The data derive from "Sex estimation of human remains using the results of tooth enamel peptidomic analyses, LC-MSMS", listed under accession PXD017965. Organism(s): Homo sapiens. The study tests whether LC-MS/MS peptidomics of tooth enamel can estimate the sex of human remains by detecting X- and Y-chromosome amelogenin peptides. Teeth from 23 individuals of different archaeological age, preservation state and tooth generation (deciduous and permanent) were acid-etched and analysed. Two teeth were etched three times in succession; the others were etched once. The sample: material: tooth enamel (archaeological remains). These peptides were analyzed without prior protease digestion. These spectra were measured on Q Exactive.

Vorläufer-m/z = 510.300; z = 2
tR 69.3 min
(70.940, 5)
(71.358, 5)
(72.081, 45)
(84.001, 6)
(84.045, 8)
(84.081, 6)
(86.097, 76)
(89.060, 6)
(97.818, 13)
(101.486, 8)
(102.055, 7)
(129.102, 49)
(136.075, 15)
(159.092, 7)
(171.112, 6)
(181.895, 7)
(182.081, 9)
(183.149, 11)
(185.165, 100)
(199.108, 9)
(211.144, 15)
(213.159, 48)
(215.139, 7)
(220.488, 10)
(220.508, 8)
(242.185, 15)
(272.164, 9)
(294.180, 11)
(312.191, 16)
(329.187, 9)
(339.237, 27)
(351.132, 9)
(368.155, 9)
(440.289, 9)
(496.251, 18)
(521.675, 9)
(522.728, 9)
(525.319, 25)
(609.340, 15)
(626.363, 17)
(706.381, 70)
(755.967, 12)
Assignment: VLTPLKWY
Estimated probability: 0.99
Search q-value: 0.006 | Measured neutral mass: 1018.585 Da
Labelled peaks: 185.165 = a2 | 86.097 = imm(L/I) | 706.381 = y5 | 213.159 = b2 | 72.081 = imm(V) | 339.237 = PLK internal | 525.319 = PLKW internal | 496.251 = y3 | 312.191 = LTP internal | 609.340 = y4 | 242.185 = LK internal | 136.075 = imm(Y) | 211.144 = PL internal | 294.180 = LTP-H2O internal | 183.149 = PL-CO internal | 182.081 = y1 | 368.155 = y2 | 199.108 = TP internal | 159.092 = imm(W) | 215.139 = LT internal | 171.112 = TP-CO internal | 84.081 = imm(K-NH3)